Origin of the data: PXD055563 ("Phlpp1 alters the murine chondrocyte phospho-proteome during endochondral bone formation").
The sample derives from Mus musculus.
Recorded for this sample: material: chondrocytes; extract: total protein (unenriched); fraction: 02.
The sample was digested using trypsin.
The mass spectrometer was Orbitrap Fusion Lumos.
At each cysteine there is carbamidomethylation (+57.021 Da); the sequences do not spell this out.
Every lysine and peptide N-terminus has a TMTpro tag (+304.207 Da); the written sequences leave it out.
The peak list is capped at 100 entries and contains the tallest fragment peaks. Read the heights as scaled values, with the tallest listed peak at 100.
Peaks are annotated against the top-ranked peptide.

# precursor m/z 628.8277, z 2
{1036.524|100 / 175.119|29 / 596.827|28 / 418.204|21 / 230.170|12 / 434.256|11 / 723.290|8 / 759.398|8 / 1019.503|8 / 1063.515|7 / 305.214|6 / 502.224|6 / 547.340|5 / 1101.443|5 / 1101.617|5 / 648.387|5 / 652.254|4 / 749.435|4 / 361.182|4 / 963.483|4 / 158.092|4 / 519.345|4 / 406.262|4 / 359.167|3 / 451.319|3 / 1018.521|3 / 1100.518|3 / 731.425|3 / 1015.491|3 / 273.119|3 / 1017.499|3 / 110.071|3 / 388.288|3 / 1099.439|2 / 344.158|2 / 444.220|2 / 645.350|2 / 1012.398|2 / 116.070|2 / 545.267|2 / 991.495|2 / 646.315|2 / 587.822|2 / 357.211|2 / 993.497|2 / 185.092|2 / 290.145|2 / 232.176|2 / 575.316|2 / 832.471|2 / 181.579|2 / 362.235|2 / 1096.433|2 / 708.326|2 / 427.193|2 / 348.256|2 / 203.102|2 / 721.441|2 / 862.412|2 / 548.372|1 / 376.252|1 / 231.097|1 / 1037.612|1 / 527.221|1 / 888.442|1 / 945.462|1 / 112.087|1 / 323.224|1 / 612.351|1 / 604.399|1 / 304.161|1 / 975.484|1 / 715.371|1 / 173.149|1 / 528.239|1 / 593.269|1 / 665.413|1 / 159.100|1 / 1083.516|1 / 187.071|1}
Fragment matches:
175.119	y1
290.145	y2
361.182	y3
434.256	b1
547.340	b2
648.387	b3
749.435	b4
158.092	y1-NH3
273.119	y2-NH3
344.158	y3-NH3
444.220	y4-CH4SO
545.267	y5-CH4SO
646.315	y6-CH4SO
759.398	y7-CH4SO
731.425	b4-H2O
832.471	b5-CH4SO
406.262	a1
519.345	a2
721.441	a4
596.827	prec-CH4SO^2
112.087	imm R-NH3
305.214	whole tag
Putative IDs:
* EITTM(ox)ADR | 99%
Modified residues: oxidation on M5 | Formula: C45[13C]7H90N12[15N]2O19S | Calculated mass: 1255.6403 Da | Backbone bonds with an ion: 7 of 7 | Protein match: Transcription initiation factor IIB (Gtf2b, P62915) | Protein positions: 120-127 | Precursor neutral mass: 1255.641 Da | Stretches of unproven order: none